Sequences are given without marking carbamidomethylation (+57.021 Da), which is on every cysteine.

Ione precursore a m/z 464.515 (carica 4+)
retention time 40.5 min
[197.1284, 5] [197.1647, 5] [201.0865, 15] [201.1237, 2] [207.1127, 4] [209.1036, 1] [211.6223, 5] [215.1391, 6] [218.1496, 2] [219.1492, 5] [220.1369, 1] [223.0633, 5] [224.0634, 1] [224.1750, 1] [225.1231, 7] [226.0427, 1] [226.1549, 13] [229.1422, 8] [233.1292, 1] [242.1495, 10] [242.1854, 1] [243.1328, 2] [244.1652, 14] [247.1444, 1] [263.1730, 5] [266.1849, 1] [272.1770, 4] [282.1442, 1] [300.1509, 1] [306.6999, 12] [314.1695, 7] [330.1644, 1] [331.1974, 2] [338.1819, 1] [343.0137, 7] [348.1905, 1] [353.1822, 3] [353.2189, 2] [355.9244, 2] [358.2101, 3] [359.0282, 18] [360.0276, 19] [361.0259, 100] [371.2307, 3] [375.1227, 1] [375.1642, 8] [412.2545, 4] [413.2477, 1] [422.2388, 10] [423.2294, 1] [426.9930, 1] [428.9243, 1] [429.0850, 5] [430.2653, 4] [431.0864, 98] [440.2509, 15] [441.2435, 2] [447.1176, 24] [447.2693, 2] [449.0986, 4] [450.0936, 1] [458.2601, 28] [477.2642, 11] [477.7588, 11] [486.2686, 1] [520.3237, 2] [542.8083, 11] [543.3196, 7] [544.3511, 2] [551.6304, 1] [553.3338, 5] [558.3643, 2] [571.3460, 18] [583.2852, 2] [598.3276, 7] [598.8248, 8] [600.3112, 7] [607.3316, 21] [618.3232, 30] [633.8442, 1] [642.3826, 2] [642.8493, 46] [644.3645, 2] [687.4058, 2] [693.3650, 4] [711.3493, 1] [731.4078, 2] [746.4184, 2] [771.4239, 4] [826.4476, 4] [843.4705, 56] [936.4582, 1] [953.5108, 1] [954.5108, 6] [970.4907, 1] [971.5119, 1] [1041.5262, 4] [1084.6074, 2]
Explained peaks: 843.4705 [y7], 642.8493 [y11^2], 618.3232 [y5], 458.2601 [b4], 607.3316 [y10^2], 571.3460 [b5], 440.2509 [b4-H2O], 244.1652 [y2], 226.1549 [y2-H2O], 542.8083 [y9^2], 477.7588 [y8-NH3^2], 422.2388 [y7^2], 598.8248 [y10-H2O^2 M+1], 375.1642 [int. PYN], 600.3112 [int. PKPYN], 598.3276 [y10-H2O^2], 314.1695 [int. IAE], 954.5108 [y8-NH3], 553.3338 [b5-H2O], 826.4476 [y7-NH3], 430.2653 [a4], 771.4239 [b7], 371.2307 [b3], 358.2101 [y3], 746.4184 [y6], 353.2189 [b3-H2O], 642.3826 [b6], 1084.6074 [y9], 486.2686 [y8^2], 224.1750 [b2-H2O], 330.1644 [int. IES], 242.1854 [b2], 633.8442 [y11-H2O^2]
Candidate: KIESIAELQPKPYNPK
Confidence in the match: 0.99
Next best: none close
Modifications: none
Explained intensity: 44%
Species: Homo sapiens
Neutral mass: 1854.031 Da

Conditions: In terms of species, the sample is from Homo sapiens. Protein cleavage by trypsin. The method of fragmentation was HCD.